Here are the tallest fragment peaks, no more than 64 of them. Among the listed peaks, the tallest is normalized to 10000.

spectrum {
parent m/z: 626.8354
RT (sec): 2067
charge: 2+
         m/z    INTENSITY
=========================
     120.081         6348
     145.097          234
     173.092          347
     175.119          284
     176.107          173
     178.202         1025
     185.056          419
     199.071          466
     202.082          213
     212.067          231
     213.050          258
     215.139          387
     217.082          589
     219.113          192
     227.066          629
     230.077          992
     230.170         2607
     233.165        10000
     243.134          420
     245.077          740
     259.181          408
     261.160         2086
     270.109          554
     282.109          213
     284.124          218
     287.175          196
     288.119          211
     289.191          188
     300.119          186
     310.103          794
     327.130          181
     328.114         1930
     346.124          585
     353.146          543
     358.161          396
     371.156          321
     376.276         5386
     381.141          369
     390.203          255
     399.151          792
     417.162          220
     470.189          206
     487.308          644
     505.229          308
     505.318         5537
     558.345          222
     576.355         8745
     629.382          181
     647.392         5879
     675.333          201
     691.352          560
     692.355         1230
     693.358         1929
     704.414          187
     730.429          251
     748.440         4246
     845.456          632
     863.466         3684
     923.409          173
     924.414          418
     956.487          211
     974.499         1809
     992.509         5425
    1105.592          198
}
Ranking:
1) FIEDTAAEK[TMT6plex] (confidence 99%)
Modifications: a TMT 6/10/11-plex tag on K9
Monoisotopic mass: 1251.6550 Da
Error: +1.0 ppm
Bonds covered: 8 of 8
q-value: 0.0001
Precursor neutral mass: 1251.656 Da
Residues the ladder does not order: none
Ions assigned:
m/z 120.081: F immonium
m/z 145.097: int(TA-CO)
m/z 173.092: int(TA)
m/z 199.071: int(DT-H2O)
m/z 215.139: int(IE-CO)
m/z 217.082: int(DT)
m/z 227.066: int(ED-H2O)
m/z 230.170: intact tag
m/z 233.165: a2
m/z 243.134: int(IE)
m/z 245.077: int(ED)
m/z 261.160: b2
m/z 270.109: int(DTA-H2O)
m/z 288.119: int(DTA)
m/z 328.114: int(EDT-H2O)
m/z 346.124: int(EDT)
m/z 358.161: int(IED)
m/z 376.276: y1
m/z 390.203: b3
m/z 417.162: int(EDTA)
m/z 487.308: y2-H2O
m/z 505.229: b4
m/z 505.318: y2
m/z 558.345: y3-H2O
m/z 576.355: y3
m/z 629.382: y4-H2O
m/z 647.392: y4
m/z 730.429: y5-H2O
m/z 748.440: y5
m/z 845.456: y6-H2O
m/z 863.466: y6
m/z 974.499: y7-H2O
m/z 992.509: y7
m/z 1105.592: y8

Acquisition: Organism: Mus musculus. The sample: run type: fraction series; material: liver; genotype: Hlcs floxed; time: 24 h fasted; tmt mix: eGFP-injected control and iCre-injected Hlcs liver knockout; fraction: 10. Digest: trypsin. Tandem mass spectra were obtained on Orbitrap Fusion Lumos by means of HCD fragmentation.